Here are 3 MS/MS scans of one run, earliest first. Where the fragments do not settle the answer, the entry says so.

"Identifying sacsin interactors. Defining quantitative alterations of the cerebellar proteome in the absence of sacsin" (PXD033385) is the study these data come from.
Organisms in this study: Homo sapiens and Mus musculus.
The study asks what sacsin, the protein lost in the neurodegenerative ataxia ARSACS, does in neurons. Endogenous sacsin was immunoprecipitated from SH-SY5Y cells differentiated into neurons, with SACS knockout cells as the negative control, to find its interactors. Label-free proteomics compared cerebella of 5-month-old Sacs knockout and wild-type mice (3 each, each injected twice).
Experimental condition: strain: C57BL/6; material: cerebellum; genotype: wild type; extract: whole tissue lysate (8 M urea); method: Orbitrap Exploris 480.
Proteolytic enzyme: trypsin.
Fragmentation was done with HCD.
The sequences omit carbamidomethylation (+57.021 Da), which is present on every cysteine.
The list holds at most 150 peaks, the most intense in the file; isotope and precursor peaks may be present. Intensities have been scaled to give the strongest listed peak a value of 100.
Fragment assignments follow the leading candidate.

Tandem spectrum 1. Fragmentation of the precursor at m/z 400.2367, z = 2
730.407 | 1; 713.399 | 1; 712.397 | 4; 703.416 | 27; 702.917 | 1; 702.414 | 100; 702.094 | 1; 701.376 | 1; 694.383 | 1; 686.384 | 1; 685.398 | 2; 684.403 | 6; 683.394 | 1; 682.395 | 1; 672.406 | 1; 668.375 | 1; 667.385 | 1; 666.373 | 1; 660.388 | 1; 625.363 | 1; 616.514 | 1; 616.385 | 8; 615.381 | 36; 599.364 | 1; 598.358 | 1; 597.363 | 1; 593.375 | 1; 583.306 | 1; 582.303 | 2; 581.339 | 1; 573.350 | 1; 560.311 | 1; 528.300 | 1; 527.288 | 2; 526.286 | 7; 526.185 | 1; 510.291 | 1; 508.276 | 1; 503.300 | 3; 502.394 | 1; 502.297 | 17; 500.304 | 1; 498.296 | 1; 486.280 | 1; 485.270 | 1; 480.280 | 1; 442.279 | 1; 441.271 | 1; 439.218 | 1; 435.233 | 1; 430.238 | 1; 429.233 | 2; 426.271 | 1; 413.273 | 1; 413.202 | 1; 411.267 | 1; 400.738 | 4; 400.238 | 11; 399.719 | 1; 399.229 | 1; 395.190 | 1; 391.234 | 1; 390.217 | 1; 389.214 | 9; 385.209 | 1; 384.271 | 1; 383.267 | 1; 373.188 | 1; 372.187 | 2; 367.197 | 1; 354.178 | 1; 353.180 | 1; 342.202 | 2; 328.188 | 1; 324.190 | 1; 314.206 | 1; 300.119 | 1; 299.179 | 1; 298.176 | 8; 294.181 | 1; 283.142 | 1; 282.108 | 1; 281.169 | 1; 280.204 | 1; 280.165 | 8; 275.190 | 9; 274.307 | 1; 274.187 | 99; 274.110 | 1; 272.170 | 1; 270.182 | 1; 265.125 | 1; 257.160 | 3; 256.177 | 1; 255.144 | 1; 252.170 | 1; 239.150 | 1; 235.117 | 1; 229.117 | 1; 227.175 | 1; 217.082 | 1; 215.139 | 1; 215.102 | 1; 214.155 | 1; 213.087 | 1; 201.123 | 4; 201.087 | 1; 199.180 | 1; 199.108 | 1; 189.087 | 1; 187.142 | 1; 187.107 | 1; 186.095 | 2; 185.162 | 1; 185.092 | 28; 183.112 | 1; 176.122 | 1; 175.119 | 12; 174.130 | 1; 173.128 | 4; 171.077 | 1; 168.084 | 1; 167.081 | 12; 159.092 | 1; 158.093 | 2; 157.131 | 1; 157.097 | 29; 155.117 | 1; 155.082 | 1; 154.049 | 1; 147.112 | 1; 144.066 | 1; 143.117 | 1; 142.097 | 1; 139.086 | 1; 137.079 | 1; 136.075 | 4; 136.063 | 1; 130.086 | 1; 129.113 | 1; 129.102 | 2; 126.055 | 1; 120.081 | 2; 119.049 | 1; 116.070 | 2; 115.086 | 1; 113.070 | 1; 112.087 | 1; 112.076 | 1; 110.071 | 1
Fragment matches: none made
Sequences that fit: no confident match

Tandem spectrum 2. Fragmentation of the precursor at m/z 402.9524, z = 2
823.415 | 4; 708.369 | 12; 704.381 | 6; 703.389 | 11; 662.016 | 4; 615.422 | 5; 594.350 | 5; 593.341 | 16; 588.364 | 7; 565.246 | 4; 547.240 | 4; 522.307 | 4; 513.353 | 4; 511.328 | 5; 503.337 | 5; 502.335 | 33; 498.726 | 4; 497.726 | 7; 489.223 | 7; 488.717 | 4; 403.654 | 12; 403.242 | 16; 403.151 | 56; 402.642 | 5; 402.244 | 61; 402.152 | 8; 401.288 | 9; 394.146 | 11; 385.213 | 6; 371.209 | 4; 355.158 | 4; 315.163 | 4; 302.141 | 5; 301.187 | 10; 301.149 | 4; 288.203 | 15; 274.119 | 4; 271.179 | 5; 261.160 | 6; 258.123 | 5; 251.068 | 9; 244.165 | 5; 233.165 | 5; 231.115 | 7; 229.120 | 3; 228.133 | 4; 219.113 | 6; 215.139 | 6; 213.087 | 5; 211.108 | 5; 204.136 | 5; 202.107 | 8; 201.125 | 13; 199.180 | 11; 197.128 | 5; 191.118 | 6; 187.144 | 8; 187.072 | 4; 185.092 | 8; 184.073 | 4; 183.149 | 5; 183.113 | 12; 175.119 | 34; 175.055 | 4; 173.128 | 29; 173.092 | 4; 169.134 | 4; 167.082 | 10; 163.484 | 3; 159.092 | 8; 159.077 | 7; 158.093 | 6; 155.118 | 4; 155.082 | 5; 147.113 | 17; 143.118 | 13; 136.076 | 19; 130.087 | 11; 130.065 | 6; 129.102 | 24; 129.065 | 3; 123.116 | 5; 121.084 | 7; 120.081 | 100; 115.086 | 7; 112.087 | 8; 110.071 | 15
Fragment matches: none made
Sequences that fit: not identified

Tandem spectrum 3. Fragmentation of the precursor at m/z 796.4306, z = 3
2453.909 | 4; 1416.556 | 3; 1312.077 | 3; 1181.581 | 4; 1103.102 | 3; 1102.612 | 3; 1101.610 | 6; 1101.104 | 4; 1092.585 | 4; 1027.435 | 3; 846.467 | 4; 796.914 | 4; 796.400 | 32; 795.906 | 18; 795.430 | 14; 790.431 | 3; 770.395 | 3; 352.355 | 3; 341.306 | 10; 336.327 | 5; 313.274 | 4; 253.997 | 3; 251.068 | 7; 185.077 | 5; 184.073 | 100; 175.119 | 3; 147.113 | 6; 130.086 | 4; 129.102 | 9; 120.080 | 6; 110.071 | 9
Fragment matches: none made
Sequences that fit: no reliable match